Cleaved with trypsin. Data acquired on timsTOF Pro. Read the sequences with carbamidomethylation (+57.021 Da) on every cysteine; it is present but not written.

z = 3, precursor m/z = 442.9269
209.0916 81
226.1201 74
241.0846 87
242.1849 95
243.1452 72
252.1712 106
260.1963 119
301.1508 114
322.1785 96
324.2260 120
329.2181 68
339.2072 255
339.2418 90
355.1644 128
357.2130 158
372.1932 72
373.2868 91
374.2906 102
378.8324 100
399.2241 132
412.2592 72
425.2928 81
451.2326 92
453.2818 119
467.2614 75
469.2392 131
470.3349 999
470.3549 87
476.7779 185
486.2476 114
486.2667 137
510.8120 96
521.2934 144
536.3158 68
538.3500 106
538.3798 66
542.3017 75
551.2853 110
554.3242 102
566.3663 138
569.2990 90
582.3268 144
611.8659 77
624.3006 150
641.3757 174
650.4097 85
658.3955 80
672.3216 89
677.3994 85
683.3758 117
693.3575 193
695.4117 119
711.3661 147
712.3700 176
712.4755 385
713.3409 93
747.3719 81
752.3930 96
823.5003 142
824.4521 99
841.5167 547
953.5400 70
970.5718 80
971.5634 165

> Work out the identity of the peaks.
y2 +LK 260.1963, y3 +L 373.2868, y4 +P 470.3349, y7 +GGK 712.4755, y8 +E 841.5167, y9 +E 970.5718, b3 +DKL 357.2130, b4 +E 486.2476, b6 +EG 672.3216, y2-H2O 242.1849, y8-H2O 823.5003, y8-H2O++ 412.2592, y9-NH3 953.5400, y9-H2O++ 476.7779, b2-H2O 226.1201, b3-H2O 339.2072, b9-NH3++ 469.2392, b11-NH3++ 582.3268, a3 329.2181, GGK internal 243.1452, KPL internal 339.2418

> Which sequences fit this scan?
DKLEEGGKPLLK, 99%